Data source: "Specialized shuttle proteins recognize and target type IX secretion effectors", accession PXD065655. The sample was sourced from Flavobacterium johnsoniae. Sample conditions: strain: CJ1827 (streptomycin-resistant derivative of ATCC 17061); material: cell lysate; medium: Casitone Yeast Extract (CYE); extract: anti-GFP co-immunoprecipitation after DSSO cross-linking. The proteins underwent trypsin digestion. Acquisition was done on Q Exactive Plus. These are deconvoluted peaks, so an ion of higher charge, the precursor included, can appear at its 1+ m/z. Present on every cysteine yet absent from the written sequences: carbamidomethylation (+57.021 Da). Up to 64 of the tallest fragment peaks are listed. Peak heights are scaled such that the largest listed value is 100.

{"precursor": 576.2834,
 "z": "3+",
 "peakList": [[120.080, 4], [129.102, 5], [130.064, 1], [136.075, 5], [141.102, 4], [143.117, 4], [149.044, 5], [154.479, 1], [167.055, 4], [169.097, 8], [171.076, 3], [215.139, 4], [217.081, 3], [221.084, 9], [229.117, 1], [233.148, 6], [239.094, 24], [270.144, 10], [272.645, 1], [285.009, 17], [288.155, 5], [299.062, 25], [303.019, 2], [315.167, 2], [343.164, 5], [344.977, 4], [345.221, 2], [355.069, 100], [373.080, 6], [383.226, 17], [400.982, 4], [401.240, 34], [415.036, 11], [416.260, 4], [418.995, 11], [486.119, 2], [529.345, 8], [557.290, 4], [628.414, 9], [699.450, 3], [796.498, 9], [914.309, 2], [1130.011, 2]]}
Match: TDDEGQGNNPAVIAAVR
Confidence in the match: 90%
Other candidates: nothing close
PTMs: none
Intensity explained: 10%
Bonds covered: 7 of 16
Order taken from the database: T1-D2, D3-N9, A15-R17
Matched peaks: 345.22 = y3 +AVR, 416.26 = y4 +A, 529.35 = y5 +I, 628.41 = y6 +V, 699.45 = y7 +A, 796.50 = y8 +P, 217.08 = b2 +TD, 914.31 = b9-NH3